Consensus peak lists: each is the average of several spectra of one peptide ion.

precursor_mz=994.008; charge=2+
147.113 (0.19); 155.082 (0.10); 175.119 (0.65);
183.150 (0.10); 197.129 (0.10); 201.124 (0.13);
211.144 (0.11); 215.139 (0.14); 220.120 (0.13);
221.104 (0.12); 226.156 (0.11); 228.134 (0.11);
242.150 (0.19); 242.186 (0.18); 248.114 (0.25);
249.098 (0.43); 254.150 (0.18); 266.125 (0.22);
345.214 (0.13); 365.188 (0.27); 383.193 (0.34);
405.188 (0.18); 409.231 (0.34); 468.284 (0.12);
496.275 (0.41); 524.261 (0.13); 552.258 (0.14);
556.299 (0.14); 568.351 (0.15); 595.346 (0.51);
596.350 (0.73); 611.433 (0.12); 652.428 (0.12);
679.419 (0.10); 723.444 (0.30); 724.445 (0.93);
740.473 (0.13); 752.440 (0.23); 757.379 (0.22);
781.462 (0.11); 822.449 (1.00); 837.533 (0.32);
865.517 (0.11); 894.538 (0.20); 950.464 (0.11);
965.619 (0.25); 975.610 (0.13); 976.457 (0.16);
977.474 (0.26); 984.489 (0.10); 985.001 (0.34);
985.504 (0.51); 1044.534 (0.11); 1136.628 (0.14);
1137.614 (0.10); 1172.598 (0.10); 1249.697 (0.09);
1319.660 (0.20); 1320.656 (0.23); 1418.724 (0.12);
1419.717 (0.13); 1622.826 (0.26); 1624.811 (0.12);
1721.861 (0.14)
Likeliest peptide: QHVGFVFQNFNLFPHR (very high, 99%)
Modified residues: none
Molecular formula: C95H131N27O21
Calculated mass: 1986.0013 Da
Share of listed intensity explained: 32%
Protein: L-cystine transport system ATP-binding protein TcyN (tcyN, P37774)
Species: Escherichia coli
Peak assignments:
ion	m/z
y1	175.12
y3	409.23
y4	556.30
y8	1044.53
y9	1172.60
y10	1319.66
y11	1418.72
y13	1622.83
b2	266.13
b3	365.19
b2-H2O	248.11
b2-NH3	249.10
b4-NH3	405.19
b5-NH3	552.26
precursor-H2O²⁺	985.00
precursor-NH3²⁺	985.50
y10 isotope	1320.66
y11 isotope	1419.72

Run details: The sample was sourced from Escherichia coli. The peptide ions were fragmented by HCD.